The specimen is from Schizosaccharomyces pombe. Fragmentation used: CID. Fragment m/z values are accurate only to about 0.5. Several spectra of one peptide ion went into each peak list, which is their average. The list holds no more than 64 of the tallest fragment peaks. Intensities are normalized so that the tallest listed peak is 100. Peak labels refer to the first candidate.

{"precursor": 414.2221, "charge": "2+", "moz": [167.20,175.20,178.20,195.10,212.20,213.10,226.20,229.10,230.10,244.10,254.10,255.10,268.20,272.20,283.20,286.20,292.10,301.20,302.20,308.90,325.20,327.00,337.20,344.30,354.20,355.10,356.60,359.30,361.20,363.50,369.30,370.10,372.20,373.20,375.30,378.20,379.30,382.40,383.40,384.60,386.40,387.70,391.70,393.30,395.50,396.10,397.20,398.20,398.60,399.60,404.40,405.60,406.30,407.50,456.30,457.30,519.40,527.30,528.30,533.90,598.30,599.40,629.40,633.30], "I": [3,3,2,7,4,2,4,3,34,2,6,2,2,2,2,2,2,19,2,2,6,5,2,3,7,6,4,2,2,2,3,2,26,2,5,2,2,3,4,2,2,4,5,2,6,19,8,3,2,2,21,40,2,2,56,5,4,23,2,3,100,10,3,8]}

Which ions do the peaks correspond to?
598.30: y6, 456.30: y4, 405.60: parent-H2O++, 230.10: b2, 372.20: b4, 527.30: y5, 301.20: b3, 599.40: y6 13C, 354.20: b4-H2O, 457.30: y4 13C, 212.20: b2-H2O, 175.20: y1, 272.20: y2, 373.20: b4 13C, 283.20: b3-H2O

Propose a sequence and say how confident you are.
TQAAPSPR - very high

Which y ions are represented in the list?
y1, y2, y4, y5 and y6.

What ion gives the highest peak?
The peak at m/z 598.30 is y6: the last 6 residues (AAPSPR), charge 1+.